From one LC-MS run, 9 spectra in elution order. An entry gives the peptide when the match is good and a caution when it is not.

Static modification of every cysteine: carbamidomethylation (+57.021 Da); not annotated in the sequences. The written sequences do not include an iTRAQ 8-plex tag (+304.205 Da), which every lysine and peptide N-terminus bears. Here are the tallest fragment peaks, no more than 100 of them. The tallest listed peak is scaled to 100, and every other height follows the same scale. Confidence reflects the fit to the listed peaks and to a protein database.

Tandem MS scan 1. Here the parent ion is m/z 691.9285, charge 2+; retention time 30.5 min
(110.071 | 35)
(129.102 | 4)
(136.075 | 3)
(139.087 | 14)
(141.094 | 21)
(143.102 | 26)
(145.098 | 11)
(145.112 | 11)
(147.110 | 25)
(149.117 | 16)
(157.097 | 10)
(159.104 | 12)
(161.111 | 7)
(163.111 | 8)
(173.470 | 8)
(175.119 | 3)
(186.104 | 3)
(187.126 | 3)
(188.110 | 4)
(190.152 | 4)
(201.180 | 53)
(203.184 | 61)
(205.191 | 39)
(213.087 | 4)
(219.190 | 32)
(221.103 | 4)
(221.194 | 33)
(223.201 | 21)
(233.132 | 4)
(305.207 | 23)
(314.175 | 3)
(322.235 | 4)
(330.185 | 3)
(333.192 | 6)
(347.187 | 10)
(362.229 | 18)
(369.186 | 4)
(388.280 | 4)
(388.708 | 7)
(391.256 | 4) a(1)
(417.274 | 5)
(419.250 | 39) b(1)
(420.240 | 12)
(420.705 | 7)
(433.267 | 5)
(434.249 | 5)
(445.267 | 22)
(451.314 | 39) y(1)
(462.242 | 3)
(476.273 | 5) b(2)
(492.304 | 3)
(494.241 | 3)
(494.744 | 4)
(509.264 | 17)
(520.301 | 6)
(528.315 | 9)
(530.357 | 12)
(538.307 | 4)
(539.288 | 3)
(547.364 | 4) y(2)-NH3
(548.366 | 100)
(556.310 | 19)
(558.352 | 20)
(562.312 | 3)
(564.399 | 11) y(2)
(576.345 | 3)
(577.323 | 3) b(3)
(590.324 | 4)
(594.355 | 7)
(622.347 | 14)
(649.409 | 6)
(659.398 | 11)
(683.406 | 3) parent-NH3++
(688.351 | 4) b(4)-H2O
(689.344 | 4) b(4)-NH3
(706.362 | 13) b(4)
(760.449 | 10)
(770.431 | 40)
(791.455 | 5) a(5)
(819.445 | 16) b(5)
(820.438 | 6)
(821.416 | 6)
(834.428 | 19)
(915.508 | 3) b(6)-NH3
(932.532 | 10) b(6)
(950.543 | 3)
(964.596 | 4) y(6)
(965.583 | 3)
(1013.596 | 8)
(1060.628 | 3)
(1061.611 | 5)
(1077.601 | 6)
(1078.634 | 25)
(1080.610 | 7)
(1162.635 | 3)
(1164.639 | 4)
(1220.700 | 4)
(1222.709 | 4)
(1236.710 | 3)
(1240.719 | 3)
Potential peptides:
#1 NGTEILK	80%
#2 other	20%
Observed mass: 1381.842 Da

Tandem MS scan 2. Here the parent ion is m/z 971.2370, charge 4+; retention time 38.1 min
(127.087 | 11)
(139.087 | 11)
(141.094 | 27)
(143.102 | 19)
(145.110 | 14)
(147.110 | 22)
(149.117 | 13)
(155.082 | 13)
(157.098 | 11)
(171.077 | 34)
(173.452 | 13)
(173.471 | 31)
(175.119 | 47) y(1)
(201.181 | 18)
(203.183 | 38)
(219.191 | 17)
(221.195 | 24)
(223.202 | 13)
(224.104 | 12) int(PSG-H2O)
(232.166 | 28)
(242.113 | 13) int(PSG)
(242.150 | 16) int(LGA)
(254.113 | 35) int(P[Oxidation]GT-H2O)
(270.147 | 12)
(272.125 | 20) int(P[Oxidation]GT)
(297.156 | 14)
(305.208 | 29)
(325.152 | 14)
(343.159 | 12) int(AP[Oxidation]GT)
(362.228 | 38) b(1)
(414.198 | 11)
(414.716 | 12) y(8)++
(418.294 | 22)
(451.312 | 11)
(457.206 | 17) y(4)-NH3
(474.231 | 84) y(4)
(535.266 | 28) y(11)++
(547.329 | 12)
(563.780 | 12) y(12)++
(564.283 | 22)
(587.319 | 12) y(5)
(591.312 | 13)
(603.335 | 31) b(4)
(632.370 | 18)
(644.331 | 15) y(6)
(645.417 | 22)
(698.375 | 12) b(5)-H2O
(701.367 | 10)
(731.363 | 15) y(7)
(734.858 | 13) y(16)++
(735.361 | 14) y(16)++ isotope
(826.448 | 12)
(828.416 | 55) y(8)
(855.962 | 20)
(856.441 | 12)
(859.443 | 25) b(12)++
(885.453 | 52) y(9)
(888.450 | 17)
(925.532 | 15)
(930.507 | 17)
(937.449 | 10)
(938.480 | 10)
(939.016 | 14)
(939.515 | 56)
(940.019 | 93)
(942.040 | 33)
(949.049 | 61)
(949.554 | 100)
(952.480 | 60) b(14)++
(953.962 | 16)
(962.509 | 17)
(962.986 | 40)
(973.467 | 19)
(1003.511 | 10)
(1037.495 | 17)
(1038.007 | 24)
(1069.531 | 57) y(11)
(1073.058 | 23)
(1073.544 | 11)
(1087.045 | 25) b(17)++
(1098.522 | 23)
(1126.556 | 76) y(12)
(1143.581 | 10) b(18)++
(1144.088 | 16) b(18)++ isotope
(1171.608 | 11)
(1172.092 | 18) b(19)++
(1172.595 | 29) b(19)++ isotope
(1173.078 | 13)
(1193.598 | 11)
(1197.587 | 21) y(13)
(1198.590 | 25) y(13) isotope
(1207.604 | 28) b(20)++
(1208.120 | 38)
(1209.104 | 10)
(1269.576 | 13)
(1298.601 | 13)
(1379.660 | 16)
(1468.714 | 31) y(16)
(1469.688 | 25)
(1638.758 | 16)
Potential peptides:
#1 GPSGP[Oxidation]P[Oxidation]GP[Oxidation]DGNKGEP[Oxidation]GVLGAP[Oxidation]GTAGPSGPSGLP[Oxidation]GER	65%
#2 other	35%
Observed mass: 3880.919 Da

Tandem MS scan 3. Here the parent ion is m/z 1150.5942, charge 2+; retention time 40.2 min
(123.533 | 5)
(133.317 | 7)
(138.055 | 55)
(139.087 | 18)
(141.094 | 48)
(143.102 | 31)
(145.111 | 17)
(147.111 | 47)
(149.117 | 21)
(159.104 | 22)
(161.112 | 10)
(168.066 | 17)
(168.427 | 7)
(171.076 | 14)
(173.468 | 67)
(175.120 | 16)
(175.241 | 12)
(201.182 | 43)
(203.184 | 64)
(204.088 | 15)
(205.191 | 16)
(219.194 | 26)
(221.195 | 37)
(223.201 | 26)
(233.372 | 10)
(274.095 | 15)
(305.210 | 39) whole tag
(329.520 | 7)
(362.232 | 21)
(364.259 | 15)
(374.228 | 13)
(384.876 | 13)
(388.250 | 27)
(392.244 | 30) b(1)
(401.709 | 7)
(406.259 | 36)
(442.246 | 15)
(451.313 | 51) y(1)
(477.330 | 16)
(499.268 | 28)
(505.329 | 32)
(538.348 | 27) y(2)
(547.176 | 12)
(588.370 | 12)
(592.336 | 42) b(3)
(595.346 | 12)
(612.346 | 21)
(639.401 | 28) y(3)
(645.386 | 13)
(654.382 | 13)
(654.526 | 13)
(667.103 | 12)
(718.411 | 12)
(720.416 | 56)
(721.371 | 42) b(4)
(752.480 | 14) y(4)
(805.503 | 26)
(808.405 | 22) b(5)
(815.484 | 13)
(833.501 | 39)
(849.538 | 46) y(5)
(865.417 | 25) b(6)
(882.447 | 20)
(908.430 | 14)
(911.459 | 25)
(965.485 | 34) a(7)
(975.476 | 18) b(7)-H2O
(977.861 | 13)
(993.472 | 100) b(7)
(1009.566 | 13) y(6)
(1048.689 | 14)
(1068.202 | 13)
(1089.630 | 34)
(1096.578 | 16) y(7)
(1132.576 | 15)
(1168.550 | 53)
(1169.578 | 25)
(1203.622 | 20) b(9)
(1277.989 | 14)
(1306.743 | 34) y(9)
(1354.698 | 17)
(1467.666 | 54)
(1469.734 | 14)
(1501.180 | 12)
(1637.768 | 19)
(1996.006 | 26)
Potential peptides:
#1 SAEESGQPLSCPLTSK selected as M+1	99%
Matched intensity: 28%; Observed mass: 2299.174 Da (M+1 peak)

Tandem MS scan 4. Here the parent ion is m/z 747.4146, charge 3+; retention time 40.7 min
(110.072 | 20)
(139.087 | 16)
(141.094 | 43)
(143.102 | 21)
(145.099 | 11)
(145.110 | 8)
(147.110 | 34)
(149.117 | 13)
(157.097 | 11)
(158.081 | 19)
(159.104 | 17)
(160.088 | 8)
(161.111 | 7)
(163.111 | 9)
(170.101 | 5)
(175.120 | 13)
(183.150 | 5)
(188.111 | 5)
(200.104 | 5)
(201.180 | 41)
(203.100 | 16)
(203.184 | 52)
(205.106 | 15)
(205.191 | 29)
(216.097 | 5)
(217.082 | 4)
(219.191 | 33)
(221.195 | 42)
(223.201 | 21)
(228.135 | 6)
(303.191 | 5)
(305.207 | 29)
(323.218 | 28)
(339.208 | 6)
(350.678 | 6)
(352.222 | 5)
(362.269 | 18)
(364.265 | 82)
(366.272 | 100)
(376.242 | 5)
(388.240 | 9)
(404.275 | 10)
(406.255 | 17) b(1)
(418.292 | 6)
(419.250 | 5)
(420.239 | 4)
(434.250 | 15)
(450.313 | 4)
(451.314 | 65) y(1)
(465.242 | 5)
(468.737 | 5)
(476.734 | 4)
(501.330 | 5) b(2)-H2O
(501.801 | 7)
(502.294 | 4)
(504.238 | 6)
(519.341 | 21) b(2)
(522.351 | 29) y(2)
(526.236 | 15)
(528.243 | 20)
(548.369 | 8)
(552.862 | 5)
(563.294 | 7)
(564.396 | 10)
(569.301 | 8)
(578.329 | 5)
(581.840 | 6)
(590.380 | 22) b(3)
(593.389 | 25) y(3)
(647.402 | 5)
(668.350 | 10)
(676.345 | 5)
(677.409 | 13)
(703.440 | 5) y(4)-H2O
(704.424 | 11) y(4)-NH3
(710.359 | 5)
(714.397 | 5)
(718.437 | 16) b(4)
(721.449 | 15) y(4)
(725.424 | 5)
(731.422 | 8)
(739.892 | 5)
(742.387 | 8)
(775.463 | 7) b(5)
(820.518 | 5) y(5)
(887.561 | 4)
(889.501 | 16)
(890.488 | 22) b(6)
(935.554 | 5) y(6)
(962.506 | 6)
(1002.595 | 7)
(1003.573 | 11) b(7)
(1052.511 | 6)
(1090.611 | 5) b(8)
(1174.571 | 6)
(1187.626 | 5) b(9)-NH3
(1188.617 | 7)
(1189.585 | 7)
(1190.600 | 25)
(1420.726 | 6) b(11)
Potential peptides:
#1 TIAQGN[Deamidated]LSNTDVQAAK	80%
#2 TIAQGNLSN[Deamidated]TDVQAAK	15%
Positional isomers that this scan does not fully resolve.
Observed mass: 2239.222 Da

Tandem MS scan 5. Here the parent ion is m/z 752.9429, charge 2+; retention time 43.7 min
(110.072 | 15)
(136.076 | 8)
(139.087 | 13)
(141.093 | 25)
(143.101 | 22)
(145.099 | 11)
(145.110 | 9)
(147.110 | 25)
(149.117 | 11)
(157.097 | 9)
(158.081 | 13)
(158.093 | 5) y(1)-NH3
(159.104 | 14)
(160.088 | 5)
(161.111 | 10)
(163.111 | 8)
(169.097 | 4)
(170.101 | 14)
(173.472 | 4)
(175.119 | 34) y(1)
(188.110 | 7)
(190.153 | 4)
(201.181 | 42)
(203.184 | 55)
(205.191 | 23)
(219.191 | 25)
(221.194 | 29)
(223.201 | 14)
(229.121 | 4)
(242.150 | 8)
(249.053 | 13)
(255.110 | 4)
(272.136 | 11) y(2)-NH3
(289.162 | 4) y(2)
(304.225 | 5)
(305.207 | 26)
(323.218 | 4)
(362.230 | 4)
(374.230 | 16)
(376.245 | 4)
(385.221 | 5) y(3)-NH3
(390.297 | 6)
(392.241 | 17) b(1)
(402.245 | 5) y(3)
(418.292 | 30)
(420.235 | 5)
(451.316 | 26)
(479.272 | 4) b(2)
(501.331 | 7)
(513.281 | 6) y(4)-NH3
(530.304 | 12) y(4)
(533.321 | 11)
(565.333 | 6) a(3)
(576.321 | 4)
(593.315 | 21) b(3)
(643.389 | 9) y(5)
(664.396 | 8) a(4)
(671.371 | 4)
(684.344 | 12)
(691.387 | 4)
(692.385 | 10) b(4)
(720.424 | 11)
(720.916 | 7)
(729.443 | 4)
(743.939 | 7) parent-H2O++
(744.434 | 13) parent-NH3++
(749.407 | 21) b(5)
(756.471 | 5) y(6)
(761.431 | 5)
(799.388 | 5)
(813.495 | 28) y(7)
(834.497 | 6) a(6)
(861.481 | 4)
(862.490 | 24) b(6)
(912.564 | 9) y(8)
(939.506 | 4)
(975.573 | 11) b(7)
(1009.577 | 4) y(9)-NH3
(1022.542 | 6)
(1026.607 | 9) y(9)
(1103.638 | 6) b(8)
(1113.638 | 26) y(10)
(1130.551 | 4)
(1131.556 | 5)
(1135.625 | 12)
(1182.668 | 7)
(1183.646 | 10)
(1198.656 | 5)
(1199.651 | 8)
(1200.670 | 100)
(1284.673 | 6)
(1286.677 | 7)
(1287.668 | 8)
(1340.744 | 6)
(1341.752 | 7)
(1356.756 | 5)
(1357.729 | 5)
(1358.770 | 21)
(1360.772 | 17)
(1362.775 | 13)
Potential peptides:
#1 SSNVGLIQLNR	99%
Precursor mass error: +2.4 ppm; Matched intensity: 27%; Observed mass: 1503.871 Da

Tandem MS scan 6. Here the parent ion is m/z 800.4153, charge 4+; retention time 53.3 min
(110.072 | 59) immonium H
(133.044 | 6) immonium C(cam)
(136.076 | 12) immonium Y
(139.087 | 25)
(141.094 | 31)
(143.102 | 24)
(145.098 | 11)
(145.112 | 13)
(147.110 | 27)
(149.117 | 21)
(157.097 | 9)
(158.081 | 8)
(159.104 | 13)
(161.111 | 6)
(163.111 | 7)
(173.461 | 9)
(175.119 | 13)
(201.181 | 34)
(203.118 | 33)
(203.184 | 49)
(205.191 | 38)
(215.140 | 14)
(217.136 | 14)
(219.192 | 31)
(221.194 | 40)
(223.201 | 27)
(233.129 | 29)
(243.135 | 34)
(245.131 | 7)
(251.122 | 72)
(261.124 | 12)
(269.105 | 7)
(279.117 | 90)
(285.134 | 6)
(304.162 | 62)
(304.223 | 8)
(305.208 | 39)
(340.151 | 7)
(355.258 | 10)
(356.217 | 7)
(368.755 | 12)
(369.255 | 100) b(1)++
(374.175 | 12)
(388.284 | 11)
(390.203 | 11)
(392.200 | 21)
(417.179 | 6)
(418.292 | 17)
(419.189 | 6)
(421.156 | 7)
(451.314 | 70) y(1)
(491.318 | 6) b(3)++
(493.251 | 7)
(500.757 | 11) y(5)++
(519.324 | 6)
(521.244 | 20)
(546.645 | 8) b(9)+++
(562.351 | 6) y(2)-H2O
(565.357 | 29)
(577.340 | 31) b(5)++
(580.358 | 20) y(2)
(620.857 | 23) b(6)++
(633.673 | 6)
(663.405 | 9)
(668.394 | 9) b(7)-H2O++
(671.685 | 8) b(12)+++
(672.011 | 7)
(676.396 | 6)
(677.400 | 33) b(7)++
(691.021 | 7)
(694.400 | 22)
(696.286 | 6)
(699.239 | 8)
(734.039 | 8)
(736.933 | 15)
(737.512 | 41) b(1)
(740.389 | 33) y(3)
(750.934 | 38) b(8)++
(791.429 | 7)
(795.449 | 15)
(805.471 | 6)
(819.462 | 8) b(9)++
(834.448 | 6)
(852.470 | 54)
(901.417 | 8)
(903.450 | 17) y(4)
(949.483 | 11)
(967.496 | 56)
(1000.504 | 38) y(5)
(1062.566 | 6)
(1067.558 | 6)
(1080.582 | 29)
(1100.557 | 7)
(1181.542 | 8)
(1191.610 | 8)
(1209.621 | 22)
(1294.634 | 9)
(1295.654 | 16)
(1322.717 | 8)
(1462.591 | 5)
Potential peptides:
#1 KPFGN[Deamidated]SLFHMEDGEPYCEK	80%
#2 other	20%
Observed mass: 3197.632 Da

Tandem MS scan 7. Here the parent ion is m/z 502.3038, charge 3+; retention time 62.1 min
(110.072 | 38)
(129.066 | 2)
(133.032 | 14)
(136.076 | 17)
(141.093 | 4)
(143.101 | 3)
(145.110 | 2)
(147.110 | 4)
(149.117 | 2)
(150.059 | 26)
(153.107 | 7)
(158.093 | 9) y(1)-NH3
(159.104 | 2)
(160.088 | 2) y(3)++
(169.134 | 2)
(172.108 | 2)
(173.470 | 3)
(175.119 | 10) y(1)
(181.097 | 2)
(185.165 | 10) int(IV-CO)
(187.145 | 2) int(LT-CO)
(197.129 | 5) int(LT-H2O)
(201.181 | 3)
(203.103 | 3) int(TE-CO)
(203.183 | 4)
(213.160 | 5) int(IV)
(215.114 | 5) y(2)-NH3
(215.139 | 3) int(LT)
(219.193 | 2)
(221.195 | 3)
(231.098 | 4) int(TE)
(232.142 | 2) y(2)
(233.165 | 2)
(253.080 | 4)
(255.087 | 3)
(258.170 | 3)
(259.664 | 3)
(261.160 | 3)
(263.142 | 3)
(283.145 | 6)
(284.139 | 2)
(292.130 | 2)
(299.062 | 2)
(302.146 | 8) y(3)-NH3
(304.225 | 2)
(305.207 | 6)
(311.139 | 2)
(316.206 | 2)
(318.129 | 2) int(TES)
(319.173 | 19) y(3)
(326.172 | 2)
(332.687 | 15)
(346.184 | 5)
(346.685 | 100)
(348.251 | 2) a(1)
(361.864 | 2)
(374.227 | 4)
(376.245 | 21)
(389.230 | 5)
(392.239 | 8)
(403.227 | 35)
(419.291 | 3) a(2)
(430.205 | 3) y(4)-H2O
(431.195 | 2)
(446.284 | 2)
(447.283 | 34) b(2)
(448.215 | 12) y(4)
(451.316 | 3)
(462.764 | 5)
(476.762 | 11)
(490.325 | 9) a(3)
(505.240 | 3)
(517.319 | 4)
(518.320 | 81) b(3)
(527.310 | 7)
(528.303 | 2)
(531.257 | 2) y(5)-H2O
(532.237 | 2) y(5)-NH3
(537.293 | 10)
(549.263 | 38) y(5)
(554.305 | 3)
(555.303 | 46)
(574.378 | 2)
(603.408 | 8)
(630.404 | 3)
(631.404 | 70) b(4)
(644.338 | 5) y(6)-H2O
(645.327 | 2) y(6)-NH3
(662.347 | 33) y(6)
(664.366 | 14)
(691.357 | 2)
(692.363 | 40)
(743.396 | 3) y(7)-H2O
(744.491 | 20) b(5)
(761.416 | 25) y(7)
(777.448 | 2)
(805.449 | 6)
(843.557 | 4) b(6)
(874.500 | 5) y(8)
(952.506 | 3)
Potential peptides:
#1 AAALIVLTESGR	99%
Precursor mass error: -2.1 ppm; Matched intensity: 44%; Protein's organism: Sus scrofa; Observed mass: 1503.890 Da; Termini: one end was not made by the enzyme

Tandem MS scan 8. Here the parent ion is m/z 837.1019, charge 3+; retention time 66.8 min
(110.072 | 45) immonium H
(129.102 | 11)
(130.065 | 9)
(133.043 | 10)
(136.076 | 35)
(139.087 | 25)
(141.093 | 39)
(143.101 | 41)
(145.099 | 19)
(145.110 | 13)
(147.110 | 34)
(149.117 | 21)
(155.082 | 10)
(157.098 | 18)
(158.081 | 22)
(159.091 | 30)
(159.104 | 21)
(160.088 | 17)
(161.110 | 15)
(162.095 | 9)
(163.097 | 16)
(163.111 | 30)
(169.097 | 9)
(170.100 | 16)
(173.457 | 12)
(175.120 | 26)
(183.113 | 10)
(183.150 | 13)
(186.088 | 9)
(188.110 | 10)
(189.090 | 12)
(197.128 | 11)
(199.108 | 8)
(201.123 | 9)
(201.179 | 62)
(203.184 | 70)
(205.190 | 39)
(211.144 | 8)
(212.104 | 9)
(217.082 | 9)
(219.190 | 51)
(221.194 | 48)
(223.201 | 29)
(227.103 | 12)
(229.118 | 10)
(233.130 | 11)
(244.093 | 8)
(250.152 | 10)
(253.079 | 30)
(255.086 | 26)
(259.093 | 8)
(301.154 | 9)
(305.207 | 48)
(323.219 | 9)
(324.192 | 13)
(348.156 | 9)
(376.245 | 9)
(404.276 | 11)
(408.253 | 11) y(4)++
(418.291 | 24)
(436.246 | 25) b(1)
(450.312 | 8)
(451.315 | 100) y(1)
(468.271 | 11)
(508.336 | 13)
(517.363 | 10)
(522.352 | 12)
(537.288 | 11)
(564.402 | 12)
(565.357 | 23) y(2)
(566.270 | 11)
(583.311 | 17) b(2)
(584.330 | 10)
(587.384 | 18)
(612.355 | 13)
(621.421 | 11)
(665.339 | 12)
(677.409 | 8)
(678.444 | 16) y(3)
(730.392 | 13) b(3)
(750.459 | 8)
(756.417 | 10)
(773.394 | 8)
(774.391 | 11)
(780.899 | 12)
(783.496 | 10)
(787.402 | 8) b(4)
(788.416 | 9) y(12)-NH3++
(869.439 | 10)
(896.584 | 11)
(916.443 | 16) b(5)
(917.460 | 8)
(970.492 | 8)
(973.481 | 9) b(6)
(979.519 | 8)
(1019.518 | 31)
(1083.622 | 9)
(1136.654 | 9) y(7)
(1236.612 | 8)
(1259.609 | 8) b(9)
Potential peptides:
#1 MFFGEGQASLSFSHLNK selected as M+1	70%
#2 MFFGEGQ[Deamidated]ASLSFSHLNK	30%
A deamidated peptide is hard to tell from a heavier isotope of the unmodified one.
Observed mass: 2508.284 Da (M+1 peak)

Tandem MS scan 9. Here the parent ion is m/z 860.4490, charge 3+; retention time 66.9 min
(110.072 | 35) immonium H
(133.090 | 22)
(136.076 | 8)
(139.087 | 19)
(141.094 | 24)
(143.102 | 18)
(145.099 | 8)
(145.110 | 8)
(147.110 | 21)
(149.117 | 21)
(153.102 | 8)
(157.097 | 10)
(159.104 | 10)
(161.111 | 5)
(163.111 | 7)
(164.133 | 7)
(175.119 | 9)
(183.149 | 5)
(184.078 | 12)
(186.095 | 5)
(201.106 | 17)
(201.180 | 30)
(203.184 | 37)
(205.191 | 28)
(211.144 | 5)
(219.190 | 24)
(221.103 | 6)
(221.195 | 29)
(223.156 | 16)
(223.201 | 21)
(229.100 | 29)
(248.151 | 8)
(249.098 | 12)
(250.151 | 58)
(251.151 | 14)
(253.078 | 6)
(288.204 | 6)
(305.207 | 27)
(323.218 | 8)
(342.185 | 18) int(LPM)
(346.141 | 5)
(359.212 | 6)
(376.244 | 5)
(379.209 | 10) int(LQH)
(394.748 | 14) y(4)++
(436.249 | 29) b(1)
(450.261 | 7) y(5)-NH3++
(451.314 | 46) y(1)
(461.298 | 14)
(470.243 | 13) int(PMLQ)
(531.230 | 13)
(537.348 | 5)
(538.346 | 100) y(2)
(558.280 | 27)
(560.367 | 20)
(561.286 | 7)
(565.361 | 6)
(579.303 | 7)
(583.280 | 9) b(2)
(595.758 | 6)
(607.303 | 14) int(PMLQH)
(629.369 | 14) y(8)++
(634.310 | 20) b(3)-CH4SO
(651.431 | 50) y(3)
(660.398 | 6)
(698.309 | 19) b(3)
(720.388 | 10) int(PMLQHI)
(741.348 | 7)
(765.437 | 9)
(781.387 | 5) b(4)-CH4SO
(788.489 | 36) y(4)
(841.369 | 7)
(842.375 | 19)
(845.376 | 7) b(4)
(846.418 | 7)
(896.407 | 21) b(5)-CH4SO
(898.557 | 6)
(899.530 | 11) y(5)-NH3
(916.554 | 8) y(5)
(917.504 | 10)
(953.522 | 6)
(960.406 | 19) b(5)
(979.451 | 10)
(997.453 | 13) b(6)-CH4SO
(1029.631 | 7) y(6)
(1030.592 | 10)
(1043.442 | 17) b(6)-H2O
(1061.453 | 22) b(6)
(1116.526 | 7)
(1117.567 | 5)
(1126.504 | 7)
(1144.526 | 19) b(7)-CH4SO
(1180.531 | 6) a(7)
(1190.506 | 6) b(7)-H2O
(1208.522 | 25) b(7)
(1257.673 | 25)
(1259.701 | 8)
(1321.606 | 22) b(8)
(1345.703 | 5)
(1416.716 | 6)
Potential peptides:
#1 MM[Oxidation]DFDTFLPMLQHISK selected as M+1	95%
#2 M[Oxidation]MDFDTFLPMLQHISK selected as M+1	5%
Positional isomers that this scan does not fully resolve.
Matched intensity: 42%; Observed mass: 2578.325 Da (M+1 peak)

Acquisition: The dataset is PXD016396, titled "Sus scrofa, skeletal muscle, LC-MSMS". Sample origin: Sus scrofa domesticus. Sample conditions: run type: fraction series; strain: Duroc x Landrace x Large White crossbred; material: longissimus dorsi skeletal muscle; multiplexed diets: control (1.31% lysine), lysine deficiency (0.83% lysine), lysine rescue, pooled reference; fraction: 10. Protease used: trypsin. Peptides were fragmented with HCD and the spectra were recorded on Orbitrap Fusion.